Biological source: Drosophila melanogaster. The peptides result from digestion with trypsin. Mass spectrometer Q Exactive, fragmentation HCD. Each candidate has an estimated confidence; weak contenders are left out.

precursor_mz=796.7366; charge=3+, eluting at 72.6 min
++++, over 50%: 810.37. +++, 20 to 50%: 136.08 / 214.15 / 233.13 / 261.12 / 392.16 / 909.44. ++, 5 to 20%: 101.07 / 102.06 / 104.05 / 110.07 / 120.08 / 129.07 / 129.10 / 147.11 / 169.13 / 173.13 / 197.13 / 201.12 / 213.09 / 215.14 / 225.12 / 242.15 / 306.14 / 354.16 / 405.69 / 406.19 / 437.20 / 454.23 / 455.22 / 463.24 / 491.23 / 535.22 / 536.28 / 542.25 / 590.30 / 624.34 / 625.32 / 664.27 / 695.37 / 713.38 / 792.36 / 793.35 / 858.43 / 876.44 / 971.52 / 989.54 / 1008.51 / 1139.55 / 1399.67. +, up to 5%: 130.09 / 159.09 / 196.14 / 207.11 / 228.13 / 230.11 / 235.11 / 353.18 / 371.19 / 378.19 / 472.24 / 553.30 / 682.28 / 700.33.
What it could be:
1. QIETVAAYLPYMVVPGNHEEK, probability 99%
Mods: none
Elemental formula: C108H166N26O33S
Calculated mass: 2387.1831 Da
Intensity explained: 88%
Source protein: Purple acid phosphatase (Dmel\CG1637, X2JB52)
Taxon: Drosophila melanogaster
Stretches of unproven order: Q1-I2, V5-A7, P10-Y11, P15-N17, H18-E20
Identified fragments:
101.07 a(1)
102.06 imm(E)
104.05 imm(M)
110.07 imm(H)
129.10 y(1)-H2O
130.09 y(1)-NH3
136.08 imm(Y)
147.11 y(1)
169.13 int. VP-CO
173.13 int. TV-CO
197.13 int. VP
201.12 int. TV
207.11 int. AY-CO
214.15 a(2)
225.12 b(2)-NH3
233.13 int. PY-CO
235.11 int. AY
242.15 b(2)
261.12 int. PY
306.14 int. AAY
353.18 b(3)-H2O
354.16 b(3)-NH3
371.19 b(3)
392.16 int. PYM
405.69 y(7)²⁺
406.19 int. PGNH
454.23 b(4)-H2O
455.22 b(4)-NH3
472.24 b(4)
491.23 int. PYMV
535.22 int. PGNHE
542.25 y(4)
553.30 b(5)-H2O
590.30 int. PYMVV
624.34 b(6)-H2O
625.32 b(6)-NH3
664.27 int. PGNHEE
695.37 b(7)-H2O
700.33 y(12)²⁺
713.38 b(7)
792.36 y(7)-H2O
793.35 y(7)-NH3
810.37 y(7)
858.43 b(8)-H2O
876.44 b(8)
909.44 y(8)
971.52 b(9)-H2O
989.54 b(9)
1008.51 y(9)
1139.55 y(10)
1399.67 y(12)